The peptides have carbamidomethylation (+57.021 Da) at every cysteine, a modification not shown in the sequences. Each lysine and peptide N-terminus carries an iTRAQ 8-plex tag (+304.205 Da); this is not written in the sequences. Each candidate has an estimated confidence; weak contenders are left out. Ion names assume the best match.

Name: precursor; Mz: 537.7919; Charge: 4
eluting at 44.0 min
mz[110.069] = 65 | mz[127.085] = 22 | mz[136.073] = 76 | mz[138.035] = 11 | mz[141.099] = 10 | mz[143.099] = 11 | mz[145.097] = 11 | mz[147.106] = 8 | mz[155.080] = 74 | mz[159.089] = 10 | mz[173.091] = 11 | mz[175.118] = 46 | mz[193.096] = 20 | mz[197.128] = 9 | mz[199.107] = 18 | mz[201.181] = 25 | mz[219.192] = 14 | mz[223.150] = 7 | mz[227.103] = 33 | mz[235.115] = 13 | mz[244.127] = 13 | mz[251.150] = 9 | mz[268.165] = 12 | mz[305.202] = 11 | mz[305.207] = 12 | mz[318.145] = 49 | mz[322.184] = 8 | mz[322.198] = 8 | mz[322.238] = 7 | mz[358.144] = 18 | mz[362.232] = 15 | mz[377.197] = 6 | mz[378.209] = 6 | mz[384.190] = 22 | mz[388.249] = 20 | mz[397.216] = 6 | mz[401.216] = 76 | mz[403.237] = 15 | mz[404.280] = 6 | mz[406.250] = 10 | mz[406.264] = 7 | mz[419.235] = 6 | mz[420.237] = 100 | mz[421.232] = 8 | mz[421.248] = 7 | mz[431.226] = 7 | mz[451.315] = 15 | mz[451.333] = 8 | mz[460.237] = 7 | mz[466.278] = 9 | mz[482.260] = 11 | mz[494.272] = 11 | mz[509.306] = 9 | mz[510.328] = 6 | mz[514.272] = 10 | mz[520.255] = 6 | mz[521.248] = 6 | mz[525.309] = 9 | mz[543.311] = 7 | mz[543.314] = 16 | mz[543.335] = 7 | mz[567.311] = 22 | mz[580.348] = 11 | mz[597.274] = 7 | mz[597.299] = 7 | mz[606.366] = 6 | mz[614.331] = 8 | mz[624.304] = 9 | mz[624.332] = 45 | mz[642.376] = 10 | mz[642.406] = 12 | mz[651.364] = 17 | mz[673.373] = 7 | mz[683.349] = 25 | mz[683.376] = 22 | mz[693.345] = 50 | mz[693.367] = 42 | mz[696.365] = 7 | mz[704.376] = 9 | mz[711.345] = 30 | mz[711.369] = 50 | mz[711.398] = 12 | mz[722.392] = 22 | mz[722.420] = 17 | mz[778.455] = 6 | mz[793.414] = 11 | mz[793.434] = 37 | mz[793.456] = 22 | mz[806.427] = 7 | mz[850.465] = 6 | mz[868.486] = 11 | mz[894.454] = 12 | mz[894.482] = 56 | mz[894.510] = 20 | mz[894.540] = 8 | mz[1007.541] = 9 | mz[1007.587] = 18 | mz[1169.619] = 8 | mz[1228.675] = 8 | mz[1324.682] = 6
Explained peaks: 175.118 is y1 +R | 401.216 is y3 +PE | 651.364 is y5 +LH | 722.392 is y6 +A | 793.434 is y7 +A | 397.216 is y7^2+ | 894.482 is y8 +T | 614.331 is y11^2+ +GYL | 1324.682 is y12 +P | 420.237 is b1 +D | 567.311 is b2 +F | 624.332 is b3 +G | 711.369 is b4 +S | 384.190 is y3-17 | 520.255 is y4-18 | 521.248 is y4-17 | 704.376 is y6-18 | 693.345 is b4-18 | 806.427 is b5-18 | 145.097 is int TA-28 | 173.091 is int TA | 199.107 is int PE-28 | 227.103 is int PE | 251.150 is int LH | 268.165 is int IPG | 318.145 is int PGY | 110.069 is imm(H) | 136.073 is imm(Y)
Possible sequences:
1. DFGSIPGYLTAALHPER (confidence 0.99)
Modified residues: only the fixed ones; Chemical formula: C91[13C]7H150N25[15N]O28; Monoisotopic mass: 2147.1318 Da; Mass error: +3.1 ppm; Intensity explained: 49%; Cleavages seen: 12 of 16; Measured neutral mass: 2147.138 Da

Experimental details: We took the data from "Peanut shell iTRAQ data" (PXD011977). In terms of species, the sample is from Arachis hypogaea. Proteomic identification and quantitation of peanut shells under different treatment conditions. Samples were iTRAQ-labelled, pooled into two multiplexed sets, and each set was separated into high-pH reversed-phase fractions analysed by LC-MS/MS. Conditions of this sample: run type: fraction series; material: shell; extract: high-pH reversed-phase peptide fraction; itraq channels: mixed treatment conditions. The proteins were cleaved with trypsin. Acquired on TripleTOF 5600.